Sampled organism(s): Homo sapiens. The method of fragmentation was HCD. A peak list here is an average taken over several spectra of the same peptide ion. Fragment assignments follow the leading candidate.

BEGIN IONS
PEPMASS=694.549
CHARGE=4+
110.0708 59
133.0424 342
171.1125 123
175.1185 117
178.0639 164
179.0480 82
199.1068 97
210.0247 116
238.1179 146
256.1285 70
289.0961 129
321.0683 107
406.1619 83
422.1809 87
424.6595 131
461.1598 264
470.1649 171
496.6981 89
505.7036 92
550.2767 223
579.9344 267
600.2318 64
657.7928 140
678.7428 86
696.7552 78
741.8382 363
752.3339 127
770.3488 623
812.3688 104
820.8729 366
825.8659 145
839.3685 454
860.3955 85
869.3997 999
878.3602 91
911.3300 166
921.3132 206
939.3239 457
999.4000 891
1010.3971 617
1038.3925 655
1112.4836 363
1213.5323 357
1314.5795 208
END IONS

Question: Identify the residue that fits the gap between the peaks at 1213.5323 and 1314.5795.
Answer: The observed gap, 101.0472, agrees with the residue mass of threonine (T), 101.0477.

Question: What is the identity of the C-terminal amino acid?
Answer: Residue: arginine (R).

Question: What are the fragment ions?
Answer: 869.3997 -> y16^2+, 999.4000 -> y8, 1038.3925 -> b9, 770.3488 -> y14^2+, 1010.3971 -> a9, 939.3239 -> b8, 839.3685 -> y7, 820.8729 -> y15^2+, 741.8382 -> y13^2+, 1112.4836 -> y9, 1213.5323 -> y10, 133.0424 -> a1, 579.9344 -> y16^3+, 461.1598 -> b8-H2O^2+, 550.2767 -> y4, 1314.5795 -> y11, 921.3132 -> b8-H2O, 470.1649 -> b8^2+, 911.3300 -> a8, 238.1179 -> PTG-H2O internal, 657.7928 -> y11^2+, 752.3339 -> y6, 171.1125 -> PT-CO internal, 175.1185 -> y1, 321.0683 -> b2, 199.1068 -> PT internal, 422.1809 -> y3, 860.3955 -> y16-H2O^2+, 256.1285 -> PTG internal

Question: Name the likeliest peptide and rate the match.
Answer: {"C(+57.02)C(+57.02)ASRGC(+57.02)SVPTGPATTIC(+57.02)SSDKSC(+57.02)R": "high"}

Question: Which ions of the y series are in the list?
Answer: y1, y3, y4, y6, y7, y8, y9, y10, y11, y13, y14, y15 and y16.

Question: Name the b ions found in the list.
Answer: b2, b8 and b9.

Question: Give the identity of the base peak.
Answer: The peak at m/z 869.3997 is the ion y16^2+, which here means the last 16 residues (PTGPATTICSSDKSCR), charge 2+.

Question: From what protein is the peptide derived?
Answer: Keratin-associated protein 3-3 (KRTAP3-3, Q9BYR6), residues 3 to 27.